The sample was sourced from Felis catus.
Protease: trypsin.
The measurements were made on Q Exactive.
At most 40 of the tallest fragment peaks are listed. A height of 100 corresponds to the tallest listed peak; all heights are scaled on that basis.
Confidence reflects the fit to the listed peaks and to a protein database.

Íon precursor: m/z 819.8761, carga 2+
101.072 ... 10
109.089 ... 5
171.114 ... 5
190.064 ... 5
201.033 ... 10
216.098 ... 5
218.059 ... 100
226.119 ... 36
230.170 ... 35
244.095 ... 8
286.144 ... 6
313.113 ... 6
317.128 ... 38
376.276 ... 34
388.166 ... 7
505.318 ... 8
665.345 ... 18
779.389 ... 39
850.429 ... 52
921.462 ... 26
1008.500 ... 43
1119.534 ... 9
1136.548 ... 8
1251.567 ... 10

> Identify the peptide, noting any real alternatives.
GC[Carbamidomethyl]VADQSAANC[Carbamidomethyl]EK[TMT6plex] (99%)

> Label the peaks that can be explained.
376.276  y1+ +K[TMT6plex]
505.318  y2+ +E
665.345  y3+ +C[Carbamidomethyl]
779.389  y4+ +N
850.429  y5+ +A
921.462  y6+ +A
1008.500  y7+ +S
1136.548  y8+ +Q
1251.567  y9+ +D
218.059  b2+ +GC[Carbamidomethyl]
317.128  b3+ +V
388.166  b4+ +A
1119.534  y8-NH3+
190.064  a2+
171.114  internal VA
216.098  internal QS
244.095  internal DQ
101.072  imm. Q
230.170  tag ion